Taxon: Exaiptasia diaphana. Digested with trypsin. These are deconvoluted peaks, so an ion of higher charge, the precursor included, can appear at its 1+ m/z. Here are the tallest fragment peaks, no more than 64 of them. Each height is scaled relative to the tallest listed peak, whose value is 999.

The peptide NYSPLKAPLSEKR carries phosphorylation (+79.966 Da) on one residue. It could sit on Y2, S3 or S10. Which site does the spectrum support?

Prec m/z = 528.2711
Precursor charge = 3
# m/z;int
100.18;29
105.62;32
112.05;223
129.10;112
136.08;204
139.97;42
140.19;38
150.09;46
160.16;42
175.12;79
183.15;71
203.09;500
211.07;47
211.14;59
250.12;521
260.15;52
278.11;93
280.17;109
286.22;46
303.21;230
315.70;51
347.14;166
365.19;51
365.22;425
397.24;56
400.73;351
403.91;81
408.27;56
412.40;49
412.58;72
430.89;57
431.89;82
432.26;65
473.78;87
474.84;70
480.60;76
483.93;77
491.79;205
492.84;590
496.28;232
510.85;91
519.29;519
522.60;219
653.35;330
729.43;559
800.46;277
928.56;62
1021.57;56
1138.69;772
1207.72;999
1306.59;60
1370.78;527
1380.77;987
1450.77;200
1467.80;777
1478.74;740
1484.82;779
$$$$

The modified residue is S3: NYS(+79.97)PLKAPLSEKR. With the modification on S3 there is a fit to b2+ at 278.11 and y11++ at 653.35; with it on Y2 there is not. A fit to y4+ at 519.29, y6+ at 729.43 and y10+ at 1138.69 is obtained with S3 and not with S10.

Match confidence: confident
Fragment annotation: 136.08 (imm. Y), 175.12 (y1+), 183.15 (internal PL-CO), 211.14 (internal PL), 250.12 (a2+), 260.15 (y4++), 278.11 (b2+), 303.21 (y2+), 347.14 (b3-H3PO4+), 365.22 (y6++), 400.73 (y7++), 432.26 (y3+), 519.29 (y4+), 522.60 (precursor-NH3+++), 653.35 (y11++), 729.43 (y6+), 800.46 (y7+), 928.56 (y8+), 1138.69 (y10+), 1207.72 (y11-H3PO4+), 1370.78 (y12-H3PO4+)